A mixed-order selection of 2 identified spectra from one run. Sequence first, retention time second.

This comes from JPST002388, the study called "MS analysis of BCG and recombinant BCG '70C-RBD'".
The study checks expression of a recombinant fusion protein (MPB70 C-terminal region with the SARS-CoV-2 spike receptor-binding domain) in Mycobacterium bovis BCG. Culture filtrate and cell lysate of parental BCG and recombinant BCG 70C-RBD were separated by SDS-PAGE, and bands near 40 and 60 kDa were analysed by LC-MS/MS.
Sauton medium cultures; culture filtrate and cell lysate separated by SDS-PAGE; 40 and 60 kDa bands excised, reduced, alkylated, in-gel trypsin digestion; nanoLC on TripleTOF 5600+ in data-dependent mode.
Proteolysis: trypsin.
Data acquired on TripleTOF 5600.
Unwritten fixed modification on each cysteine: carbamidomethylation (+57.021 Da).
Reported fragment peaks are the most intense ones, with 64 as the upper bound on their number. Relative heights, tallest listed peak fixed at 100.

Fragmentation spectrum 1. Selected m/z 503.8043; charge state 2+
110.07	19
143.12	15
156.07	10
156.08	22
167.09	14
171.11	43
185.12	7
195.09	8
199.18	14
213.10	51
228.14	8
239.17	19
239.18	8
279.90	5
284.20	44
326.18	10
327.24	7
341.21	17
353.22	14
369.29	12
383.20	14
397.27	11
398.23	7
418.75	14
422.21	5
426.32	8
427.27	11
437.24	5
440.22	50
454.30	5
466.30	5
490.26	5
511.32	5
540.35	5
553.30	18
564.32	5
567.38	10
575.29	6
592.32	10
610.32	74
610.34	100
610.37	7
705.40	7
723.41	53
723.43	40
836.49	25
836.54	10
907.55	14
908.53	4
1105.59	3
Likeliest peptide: VAIIGLGGLGH
Estimated confidence: confident, 99%
Fragment matches:
110.07	19	imm H
143.12	15	a2+
156.07	10	n/a
156.08	22	y1+
167.09	14	n/a
171.11	43	b2+
185.12	7	n/a
195.09	8	y2-H2O+
199.18	14	n/a
213.10	51	y2+
228.14	8	n/a
239.17	19	n/a
239.18	8	n/a
279.90	5	n/a
284.20	44	b3+
326.18	10	y3+
327.24	7	n/a
341.21	17	IGLG internal
353.22	14	n/a
369.29	12	a4+
383.20	14	y4+
397.27	11	b4+
398.23	7	n/a
418.75	14	y9++
422.21	5	n/a
426.32	8	n/a
427.27	11	n/a
437.24	5	n/a
440.22	50	y5+
454.30	5	b5+
466.30	5	n/a
490.26	5	n/a
511.32	5	n/a
540.35	5	n/a
553.30	18	y6+
564.32	5	n/a
567.38	10	b6+
575.29	6	n/a
592.32	10	n/a
610.32	74	n/a
610.34	100	y7+
610.37	7	n/a
705.40	7	n/a
723.41	53	y8+
723.43	40	n/a
836.49	25	y9+
836.54	10	n/a
907.55	14	y10+
908.53	4	n/a
1105.59	3	n/a
Retention time: 22.4 min

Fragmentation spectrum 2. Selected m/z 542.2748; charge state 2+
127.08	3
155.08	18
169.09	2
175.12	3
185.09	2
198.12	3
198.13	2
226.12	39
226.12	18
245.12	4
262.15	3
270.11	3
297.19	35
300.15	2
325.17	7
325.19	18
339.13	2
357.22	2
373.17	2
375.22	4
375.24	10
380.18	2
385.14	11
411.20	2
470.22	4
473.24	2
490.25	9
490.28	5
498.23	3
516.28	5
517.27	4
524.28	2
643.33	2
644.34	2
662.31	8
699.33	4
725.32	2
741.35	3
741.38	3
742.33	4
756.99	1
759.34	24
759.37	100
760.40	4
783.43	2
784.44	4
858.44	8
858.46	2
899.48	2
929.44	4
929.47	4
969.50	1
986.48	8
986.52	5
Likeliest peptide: PGAVPGDDLSR
Estimated confidence: confident, 99%
Fragment matches:
127.08	3	n/a
155.08	18	b2+
169.09	2	n/a
175.12	3	y1+
185.09	2	n/a
198.12	3	n/a
198.13	2	n/a
226.12	39	b3+
226.12	18	n/a
245.12	4	y2-NH3+
262.15	3	y2+
270.11	3	PGD internal
297.19	35	a4+
300.15	2	n/a
325.17	7	n/a
325.19	18	b4+
339.13	2	n/a
357.22	2	y3-H2O+
373.17	2	n/a
375.22	4	n/a
375.24	10	y3+
380.18	2	y7++
385.14	11	n/a
411.20	2	n/a
470.22	4	n/a
473.24	2	y4-NH3+
490.25	9	y4+
490.28	5	n/a
498.23	3	n/a
516.28	5	n/a
517.27	4	n/a
524.28	2	n/a
643.33	2	n/a
644.34	2	n/a
662.31	8	y6+
699.33	4	n/a
725.32	2	n/a
741.35	3	y7-H2O+
741.38	3	n/a
742.33	4	y7-NH3+
756.99	1	n/a
759.34	24	n/a
759.37	100	y7+
760.40	4	n/a
783.43	2	n/a
784.44	4	n/a
858.44	8	y8+
858.46	2	n/a
899.48	2	n/a
929.44	4	n/a
929.47	4	y9+
969.50	1	n/a
986.48	8	y10+
986.52	5	n/a
Retention time: 14.6 min